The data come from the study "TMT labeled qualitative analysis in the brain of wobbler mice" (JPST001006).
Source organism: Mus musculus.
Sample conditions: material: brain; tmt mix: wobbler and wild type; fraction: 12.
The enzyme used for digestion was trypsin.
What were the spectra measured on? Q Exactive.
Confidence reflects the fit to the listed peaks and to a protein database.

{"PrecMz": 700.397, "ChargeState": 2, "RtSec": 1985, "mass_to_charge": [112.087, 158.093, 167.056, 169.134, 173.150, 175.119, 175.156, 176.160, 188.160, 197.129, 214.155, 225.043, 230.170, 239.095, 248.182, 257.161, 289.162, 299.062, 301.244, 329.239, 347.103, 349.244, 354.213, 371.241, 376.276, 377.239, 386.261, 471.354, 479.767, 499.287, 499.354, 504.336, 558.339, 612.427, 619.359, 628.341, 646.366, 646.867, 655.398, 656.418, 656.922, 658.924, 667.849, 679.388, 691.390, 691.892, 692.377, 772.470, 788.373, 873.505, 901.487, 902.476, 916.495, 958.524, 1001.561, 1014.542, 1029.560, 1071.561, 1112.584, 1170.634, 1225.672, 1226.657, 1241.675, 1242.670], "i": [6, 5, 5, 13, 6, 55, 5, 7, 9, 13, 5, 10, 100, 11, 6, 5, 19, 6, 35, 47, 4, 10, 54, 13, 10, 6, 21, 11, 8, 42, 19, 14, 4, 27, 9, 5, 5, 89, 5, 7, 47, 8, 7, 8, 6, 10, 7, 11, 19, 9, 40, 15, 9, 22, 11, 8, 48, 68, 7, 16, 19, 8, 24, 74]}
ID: [TMT6plex]-VGLIC[Carbamidomethyl]EGAPVR (almost certain)
Mods: a TMT 6/10/11-plex tag on the N-terminus and carbamidomethylation on C5 | Elemental formula: C58[13C]4H107N16[15N]O17S | Theoretical neutral mass: 1398.7856 Da | Share of listed intensity explained: 51% | Protein: Aminomethyltransferase, mitochondrial (Amt, Q8CFA2) | Position in protein: 321-331 | Protein's organism: Mus musculus | Order not fixed by the main ion series: E6-G7, P9-V10
Peaks accounted for:
* 175.119 = y1+
* 371.241 = y3+
* 628.341 = y6+
* 788.373 = y7+
* 1014.542 = y9+
* 1071.561 = y10+
* 329.239 = b1+
* 386.261 = b2+
* 612.427 = b4+
* 958.524 = b7+
* 1029.560 = b8+
* 1225.672 = b10+
* 158.093 = y1-NH3+
* 257.161 = y2-NH3+
* 354.213 = y3-NH3+
* 301.244 = a1+
* 471.354 = a3+
* 1001.561 = a8+
* 691.390 = precursor-H2O++
* 691.892 = precursor-NH3++
* 169.134 = int(PV-CO)
* 197.129 = int(PV)
* 347.103 = int(C[Carbamidomethyl]EG)
* 112.087 = imm R-NH3
* 230.170 = whole tag